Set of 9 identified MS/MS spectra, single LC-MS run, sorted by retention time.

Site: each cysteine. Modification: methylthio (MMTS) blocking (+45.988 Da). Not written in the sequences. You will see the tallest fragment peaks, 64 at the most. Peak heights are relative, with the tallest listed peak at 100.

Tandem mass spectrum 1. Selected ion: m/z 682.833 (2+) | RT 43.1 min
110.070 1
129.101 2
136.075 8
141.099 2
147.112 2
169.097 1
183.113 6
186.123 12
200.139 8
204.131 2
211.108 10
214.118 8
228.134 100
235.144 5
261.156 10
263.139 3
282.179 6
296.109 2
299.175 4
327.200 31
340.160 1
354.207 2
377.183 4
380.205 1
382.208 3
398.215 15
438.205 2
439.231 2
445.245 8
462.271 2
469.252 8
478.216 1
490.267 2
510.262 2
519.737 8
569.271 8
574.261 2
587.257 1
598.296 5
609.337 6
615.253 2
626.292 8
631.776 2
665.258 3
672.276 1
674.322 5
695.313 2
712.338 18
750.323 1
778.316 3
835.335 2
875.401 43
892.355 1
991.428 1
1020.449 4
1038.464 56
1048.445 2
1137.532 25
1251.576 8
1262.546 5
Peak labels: 228.134 -> b_2, 1038.464 -> y_9, 875.401 -> y_8, 327.200 -> b_3, 1137.532 -> y_10, 712.338 -> y_7, 398.215 -> y_4, 186.123 -> y_2-18, 261.156 -> y_3, 211.108 -> b_2-17, 214.118 -> NV internal, 469.252 -> y_5, 626.292 -> y_11^2, 569.271 -> y_10^2, 519.737 -> y_9^2, 136.075 -> imm(Y), 200.139 -> a_2, 1251.576 -> y_11, 235.144 -> VY-28 internal, 598.296 -> y_6, 674.322 -> prec-17^2, 377.183 -> NVY internal, 1020.449 -> y_9-18, 263.139 -> VY internal, 462.271 -> a_4, 490.267 -> b_4, 438.205 -> y_8^2, 147.112 -> y_1, 129.101 -> y_1-18, 695.313 -> y_7-17, 380.205 -> y_4-18, 110.070 -> imm(H)
Call: INVYYNEAHGGK 99%
Share of listed intensity explained: 85%
Source protein: Tubulin beta chain (HPBE_LOCUS5979, A0A183FGY7)
Precursor neutral mass: 1363.651 Da

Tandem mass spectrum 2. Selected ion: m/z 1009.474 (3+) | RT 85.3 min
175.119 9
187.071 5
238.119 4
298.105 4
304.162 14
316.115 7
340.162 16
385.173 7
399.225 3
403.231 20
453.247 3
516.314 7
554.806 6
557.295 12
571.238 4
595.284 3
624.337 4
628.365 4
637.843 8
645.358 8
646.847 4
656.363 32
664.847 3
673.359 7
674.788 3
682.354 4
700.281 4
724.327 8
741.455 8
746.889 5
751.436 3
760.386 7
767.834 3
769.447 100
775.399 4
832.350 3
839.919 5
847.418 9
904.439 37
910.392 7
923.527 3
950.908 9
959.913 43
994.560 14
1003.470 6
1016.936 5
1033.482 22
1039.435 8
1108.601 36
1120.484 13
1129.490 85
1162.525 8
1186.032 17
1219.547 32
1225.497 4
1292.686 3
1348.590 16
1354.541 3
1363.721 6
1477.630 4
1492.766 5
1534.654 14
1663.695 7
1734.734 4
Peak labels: 769.447 -> b_7, 1129.490 -> y_22^2, 959.913 -> y_18^2, 904.439 -> y_8, 1108.601 -> b_11, 656.363 -> b_6, 1219.547 -> y_11, 1033.482 -> y_9, 403.231 -> y_3, 1186.032 -> y_23^2, 1348.590 -> y_12, 340.162 -> PGAN internal, 1534.654 -> y_14, 994.560 -> b_10, 304.162 -> y_2, 1120.484 -> y_22-18^2, 557.295 -> b_5, 950.908 -> y_18-18^2, 847.418 -> y_7, 175.119 -> y_1, 637.843 -> b_13-18^2, 1162.525 -> y_10, 645.358 -> y_5, 741.455 -> a_7, 516.314 -> y_4, 316.115 -> EGE internal, 385.173 -> PSAE internal, 1663.695 -> y_15, 673.359 -> b_14-18^2, 760.386 -> y_6, 1003.470 -> prec-18^3, 554.806 -> b_11^2, 1363.721 -> b_14, 1016.936 -> y_19^2, 839.919 -> b_17^2, 746.889 -> b_15^2, 1492.766 -> b_15, 187.071 -> EG internal, 775.399 -> b_16^2, 571.238 -> PSAEGE internal, 628.365 -> a_6, 298.105 -> EGE-18 internal, 1477.630 -> y_13, 1734.734 -> y_16, 646.847 -> b_13^2, 399.225 -> GEIV internal, 767.834 -> y_14^2, 1292.686 -> b_13, 832.350 -> y_15^2, 751.436 -> b_7-18, 923.527 -> b_9
Call: KEGEIVLPGANPSAEGEEGEEGSDEIVER 99%
Share of listed intensity explained: 92%
Source protein: Large ribosomal subunit protein uL10 (HPBE_LOCUS182, A0A183F257)
Precursor neutral mass: 3025.400 Da

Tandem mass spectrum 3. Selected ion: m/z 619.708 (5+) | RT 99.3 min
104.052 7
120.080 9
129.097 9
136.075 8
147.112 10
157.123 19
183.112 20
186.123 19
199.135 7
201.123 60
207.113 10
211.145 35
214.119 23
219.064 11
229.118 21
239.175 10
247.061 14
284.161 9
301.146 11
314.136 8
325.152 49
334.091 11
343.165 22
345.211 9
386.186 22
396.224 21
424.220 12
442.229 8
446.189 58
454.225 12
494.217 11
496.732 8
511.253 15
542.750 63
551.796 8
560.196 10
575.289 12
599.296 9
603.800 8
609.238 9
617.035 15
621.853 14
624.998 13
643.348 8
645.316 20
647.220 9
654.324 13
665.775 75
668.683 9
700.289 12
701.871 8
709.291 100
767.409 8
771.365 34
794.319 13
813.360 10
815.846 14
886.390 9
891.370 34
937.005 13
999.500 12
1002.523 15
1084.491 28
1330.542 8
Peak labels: 446.189 -> y_8^2, 891.370 -> y_8, 645.316 -> b_6, 1002.523 -> b_18^2, 937.005 -> b_17^2, 794.319 -> y_7, 654.324 -> b_12^2, 575.289 -> b_10^2, 454.225 -> b_8^2, 147.112 -> y_1, 609.238 -> y_5, 345.211 -> y_3, 668.683 -> b_18^3, 767.409 -> b_14^2, 603.800 -> b_11^2, 136.075 -> imm(Y), 104.052 -> imm(M)
Call: ALADHHVYLEGTLLKPNMVTPGQDCPTK 99%
Share of listed intensity explained: 22%
Source protein: Fructose-bisphosphate aldolase (HPBE_LOCUS19354, A0A3P8F538)
Precursor neutral mass: 3093.504 Da

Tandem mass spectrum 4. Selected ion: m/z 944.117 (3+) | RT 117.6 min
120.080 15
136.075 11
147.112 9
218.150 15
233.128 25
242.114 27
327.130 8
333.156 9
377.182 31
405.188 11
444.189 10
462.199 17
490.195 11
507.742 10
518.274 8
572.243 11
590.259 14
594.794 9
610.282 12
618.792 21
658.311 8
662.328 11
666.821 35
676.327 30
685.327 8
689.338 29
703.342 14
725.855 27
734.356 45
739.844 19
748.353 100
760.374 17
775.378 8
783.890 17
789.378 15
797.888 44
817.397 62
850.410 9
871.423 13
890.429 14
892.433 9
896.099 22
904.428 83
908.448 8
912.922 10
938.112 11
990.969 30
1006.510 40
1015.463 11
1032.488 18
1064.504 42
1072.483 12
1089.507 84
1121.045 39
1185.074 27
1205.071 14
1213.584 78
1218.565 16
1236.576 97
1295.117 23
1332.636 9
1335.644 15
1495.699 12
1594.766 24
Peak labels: 748.353 -> b_13^2, 1236.576 -> y_12, 1089.507 -> y_11, 904.428 -> y_9, 1213.584 -> y_22^2, 817.397 -> y_8, 797.888 -> b_14^2, 1064.504 -> y_19^2, 1006.510 -> b_9, 1121.045 -> y_20^2, 666.821 -> b_12^2, 377.182 -> NYV internal, 990.969 -> y_18^2, 689.338 -> y_6, 1185.074 -> y_21^2, 242.114 -> b_3, 1594.766 -> b_14, 1295.117 -> y_23^2, 896.099 -> y_24^3, 618.792 -> y_12^2, 739.844 -> b_13-17^2, 1032.488 -> y_10, 462.199 -> b_5, 760.374 -> y_7, 1218.565 -> y_12-18, 120.080 -> imm(F), 1335.644 -> y_13, 218.150 -> y_2, 789.378 -> b_14-17^2, 703.342 -> b_7, 590.259 -> b_6, 871.423 -> b_15^2, 1072.483 -> y_11-17, 1495.699 -> b_13, 610.282 -> y_12-17^2, 1015.463 -> y_10-17, 938.112 -> prec-18^3, 136.075 -> imm(Y), 490.195 -> PDNY internal, 572.243 -> b_6-18, 507.742 -> y_10-18^2, 444.189 -> b_5-18, 912.922 -> y_17^2, 333.156 -> FGQ internal, 850.410 -> b_8, 1332.636 -> b_12, 147.112 -> y_1, 518.274 -> y_4, 658.311 -> b_12-17^2, 327.130 -> PDN internal, 685.327 -> b_7-18
Call: SGPYGQLFRPDNYVFGQSGAGNNWAK 99%
Share of listed intensity explained: 85%
Source protein: Tubulin beta chain (HPBE_LOCUS5979, A0A183FGY7)
Precursor neutral mass: 2829.329 Da

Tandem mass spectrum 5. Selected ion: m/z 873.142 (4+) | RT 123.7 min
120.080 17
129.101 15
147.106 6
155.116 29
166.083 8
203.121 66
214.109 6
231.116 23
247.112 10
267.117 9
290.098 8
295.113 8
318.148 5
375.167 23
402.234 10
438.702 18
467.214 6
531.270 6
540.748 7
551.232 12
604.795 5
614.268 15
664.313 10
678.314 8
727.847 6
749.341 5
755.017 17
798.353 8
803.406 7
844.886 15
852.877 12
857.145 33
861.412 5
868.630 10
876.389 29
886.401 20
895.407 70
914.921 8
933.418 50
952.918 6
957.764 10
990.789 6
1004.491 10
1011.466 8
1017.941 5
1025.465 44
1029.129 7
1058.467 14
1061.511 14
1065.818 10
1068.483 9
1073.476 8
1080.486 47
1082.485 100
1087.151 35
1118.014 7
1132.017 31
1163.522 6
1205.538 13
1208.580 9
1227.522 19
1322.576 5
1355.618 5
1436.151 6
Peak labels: 203.121 -> a_2, 1087.151 -> y_29^3, 857.145 -> prec-64^4, 231.116 -> b_2, 375.167 -> PYN internal, 120.080 -> imm(F), 129.101 -> y_1-18, 1061.511 -> y_10, 957.764 -> y_25^3, 1004.491 -> y_9, 1208.580 -> y_11, 914.921 -> y_16^2, 678.314 -> y_12^2, 290.098 -> SSD internal, 1118.014 -> y_20-18^2, 1029.129 -> y_27^3, 990.789 -> y_26^3, 727.847 -> y_13^2, 1436.151 -> y_25^2, 1355.618 -> y_12, 1322.576 -> y_23^2, 604.795 -> y_11^2, 318.148 -> b_3
Call: VMSSDVNLEDFHGETPYNVM[Oxidation]FGPDICGPTKK 90%
Share of listed intensity explained: 31%
Source protein: Calreticulin (crt, Q0VJ74)
Precursor neutral mass: 3488.539 Da

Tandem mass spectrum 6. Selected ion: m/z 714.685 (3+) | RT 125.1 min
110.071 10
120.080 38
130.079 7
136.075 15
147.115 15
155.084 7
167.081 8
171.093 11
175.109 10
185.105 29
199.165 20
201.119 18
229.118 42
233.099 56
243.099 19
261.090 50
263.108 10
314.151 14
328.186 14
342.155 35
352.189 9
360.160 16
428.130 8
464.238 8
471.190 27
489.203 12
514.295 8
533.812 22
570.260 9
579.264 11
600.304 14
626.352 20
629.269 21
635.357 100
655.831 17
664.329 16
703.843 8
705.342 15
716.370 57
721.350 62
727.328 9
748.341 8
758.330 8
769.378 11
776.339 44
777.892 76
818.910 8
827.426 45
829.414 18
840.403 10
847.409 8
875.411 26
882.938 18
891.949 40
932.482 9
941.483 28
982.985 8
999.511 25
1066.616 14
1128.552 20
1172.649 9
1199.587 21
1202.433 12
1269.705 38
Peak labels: 777.892 -> y_14^2, 721.350 -> y_13^2, 233.099 -> a_2, 261.090 -> b_2, 827.426 -> y_15^2, 229.118 -> VE internal, 891.949 -> y_16^2, 941.483 -> y_17^2, 471.190 -> b_4-18, 999.511 -> y_9, 1199.587 -> y_11, 1128.552 -> y_10, 829.414 -> y_7, 882.938 -> y_16-18^2, 664.329 -> y_12^2, 360.160 -> b_3, 147.115 -> y_1, 328.186 -> VEV internal, 600.304 -> y_11^2, 489.203 -> b_4, 769.378 -> y_14-17^2, 579.264 -> y_5, 110.071 -> imm(H), 570.260 -> b_5-18, 932.482 -> y_17-18^2, 464.238 -> y_4, 818.910 -> y_15-17^2
Call: EMVEVLNQAEGIIHDTESK 99%
Share of listed intensity explained: 49%
Source protein: Chaperone protein DnaK (HPBE_LOCUS22398, A0A3P8BXD4)
Precursor neutral mass: 2141.033 Da

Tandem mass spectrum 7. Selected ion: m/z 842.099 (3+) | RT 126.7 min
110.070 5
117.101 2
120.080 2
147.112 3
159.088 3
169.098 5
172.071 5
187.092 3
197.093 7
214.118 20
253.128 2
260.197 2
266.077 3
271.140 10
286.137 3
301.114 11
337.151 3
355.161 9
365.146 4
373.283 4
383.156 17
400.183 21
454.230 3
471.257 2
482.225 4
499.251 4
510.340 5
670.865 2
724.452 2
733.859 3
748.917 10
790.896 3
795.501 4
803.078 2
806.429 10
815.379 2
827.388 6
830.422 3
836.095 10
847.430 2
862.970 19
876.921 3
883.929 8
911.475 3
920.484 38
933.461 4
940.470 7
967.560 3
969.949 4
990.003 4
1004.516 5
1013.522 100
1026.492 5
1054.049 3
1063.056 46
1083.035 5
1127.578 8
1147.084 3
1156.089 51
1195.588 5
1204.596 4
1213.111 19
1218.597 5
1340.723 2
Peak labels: 1013.522 -> y_17^2, 1156.089 -> y_20^2, 1063.056 -> y_18^2, 920.484 -> y_16^2, 400.183 -> b_4, 214.118 -> b_2, 862.970 -> y_15^2, 1213.111 -> y_21^2, 383.156 -> b_4-17, 301.114 -> NGE internal, 836.095 -> prec-18^3, 748.917 -> y_13^2, 271.140 -> b_3, 806.429 -> y_14^2, 1127.578 -> y_19^2, 197.093 -> b_2-17, 1004.516 -> y_17-18^2, 172.071 -> NG internal, 110.070 -> imm(H), 510.340 -> y_4, 795.501 -> y_7, 482.225 -> b_5-17, 373.283 -> y_3, 1204.596 -> y_21-17^2, 499.251 -> b_5, 967.560 -> y_9, 1147.084 -> y_20-18^2, 147.112 -> y_1, 911.475 -> y_16-18^2, 1054.049 -> y_18-18^2, 471.257 -> a_5, 260.197 -> y_2, 120.080 -> imm(F), 1340.723 -> y_12, 253.128 -> b_3-18, 670.865 -> y_12^2
Call: VNGEVWDLDRPFEGDATLHLLK 99%
Share of listed intensity explained: 81%
Source protein: threonine--tRNA ligase (HPBE_LOCUS13248, A0A3P8DHC2)
Precursor neutral mass: 2523.275 Da

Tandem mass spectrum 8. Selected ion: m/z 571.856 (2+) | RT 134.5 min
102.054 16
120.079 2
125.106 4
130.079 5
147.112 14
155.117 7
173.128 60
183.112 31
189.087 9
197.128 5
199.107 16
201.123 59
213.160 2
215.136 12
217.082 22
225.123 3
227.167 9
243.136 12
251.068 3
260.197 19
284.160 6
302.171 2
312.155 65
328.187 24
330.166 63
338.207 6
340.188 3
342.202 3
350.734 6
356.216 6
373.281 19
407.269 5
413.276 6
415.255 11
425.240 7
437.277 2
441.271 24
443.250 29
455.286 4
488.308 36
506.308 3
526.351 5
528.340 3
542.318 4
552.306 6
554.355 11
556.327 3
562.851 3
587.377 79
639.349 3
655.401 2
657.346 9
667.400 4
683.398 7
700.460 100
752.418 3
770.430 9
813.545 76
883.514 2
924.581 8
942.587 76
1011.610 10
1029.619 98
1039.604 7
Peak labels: 700.460 -> y_6, 1029.619 -> y_9, 587.377 -> y_5, 942.587 -> y_8, 813.545 -> y_7, 312.155 -> b_3-18, 330.166 -> b_3, 173.128 -> a_2, 201.123 -> b_2, 488.308 -> y_4, 183.112 -> b_2-18, 443.250 -> b_4, 441.271 -> LIVD internal, 328.187 -> IVD internal, 217.082 -> SE internal, 373.281 -> y_3, 260.197 -> y_2, 102.054 -> imm(E), 147.112 -> y_1, 243.136 -> EL internal, 415.255 -> a_4, 1011.610 -> y_9-18, 189.087 -> SE-28 internal, 770.430 -> b_7, 924.581 -> y_8-18, 425.240 -> b_4-18, 356.216 -> ELI internal, 338.207 -> ELI-18 internal, 350.734 -> y_6^2, 455.286 -> ELIV internal, 752.418 -> b_7-18, 342.202 -> DIL internal, 506.308 -> y_9-18^2, 225.123 -> EL-18 internal, 562.851 -> prec-18^2, 883.514 -> b_8, 655.401 -> b_6, 213.160 -> IV internal, 302.171 -> a_3
Call: LSELIVDILK 99%
Share of listed intensity explained: 87%
Source protein: PAZ domain-containing protein (HPBE_LOCUS14784, A0A183G0Y0)
Precursor neutral mass: 1141.697 Da

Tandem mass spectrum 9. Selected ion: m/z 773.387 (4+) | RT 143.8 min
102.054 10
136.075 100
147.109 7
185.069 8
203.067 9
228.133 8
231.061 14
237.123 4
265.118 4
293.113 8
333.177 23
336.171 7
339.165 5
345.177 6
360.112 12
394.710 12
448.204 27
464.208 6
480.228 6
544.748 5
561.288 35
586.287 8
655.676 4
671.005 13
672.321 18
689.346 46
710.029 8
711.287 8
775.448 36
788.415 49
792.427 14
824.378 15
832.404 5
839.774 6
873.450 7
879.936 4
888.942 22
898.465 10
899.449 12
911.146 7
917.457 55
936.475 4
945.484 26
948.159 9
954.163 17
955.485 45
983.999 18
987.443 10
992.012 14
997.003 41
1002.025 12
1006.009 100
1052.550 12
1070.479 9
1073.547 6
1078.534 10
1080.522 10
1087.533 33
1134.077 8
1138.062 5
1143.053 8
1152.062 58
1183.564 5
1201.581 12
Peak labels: 136.075 -> imm(Y), 1006.009 -> b_17^2, 1152.062 -> b_19^2, 917.457 -> y_8, 788.415 -> y_7, 689.346 -> y_6, 955.485 -> b_16^2, 997.003 -> b_17-18^2, 561.288 -> y_5, 1087.533 -> b_18^2, 448.204 -> y_4, 945.484 -> y_16^2, 333.177 -> y_3, 888.942 -> y_15^2, 672.321 -> y_6-17, 954.163 -> y_24^3, 824.378 -> b_7, 792.427 -> b_13^2, 231.061 -> b_2, 671.005 -> b_17^3, 1201.581 -> b_10, 1002.025 -> y_17^2, 394.710 -> y_7^2, 899.449 -> y_8-18, 1052.550 -> y_18^2, 102.054 -> imm(E), 987.443 -> b_8, 1078.534 -> b_18-18^2, 898.465 -> b_15^2, 1080.522 -> y_9, 203.067 -> a_2, 1070.479 -> b_9-18, 1143.053 -> b_19-18^2, 293.113 -> YE internal, 228.133 -> VQ internal, 711.287 -> b_6, 1134.077 -> y_19^2, 336.171 -> y_6-18^2, 911.146 -> y_23^3, 873.450 -> y_22^3, 839.774 -> y_21^3, 345.177 -> y_6^2, 1183.564 -> b_10-18, 544.748 -> b_9^2, 832.404 -> y_14^2, 879.936 -> y_15-18^2, 237.123 -> YT-28 internal, 936.475 -> y_16-18^2, 265.118 -> YT internal
Call: DDELTHLYTLILRPDNTYEVQIDGEK 99%
Share of listed intensity explained: 86%
Source protein: Calreticulin (crt, Q0VJ74)
Precursor neutral mass: 3089.519 Da

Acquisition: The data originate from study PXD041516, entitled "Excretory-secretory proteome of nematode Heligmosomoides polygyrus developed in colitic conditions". The sample under study is from Heligmosomoides polygyrus bakeri. L4 larvae collected 6 days post infection, cultured in vitro by sex; excretory-secretory proteins trypsin digested; LC-MS/MS on LTQ Orbitrap Elite (HCD); Mascot search against NCBInr Nematoda. Conditions of this sample: material: excretory-secretory products; time: L4 stage (6 days post infection). Cleavage enzyme: trypsin. The mass spectrometer was LTQ Orbitrap Elite.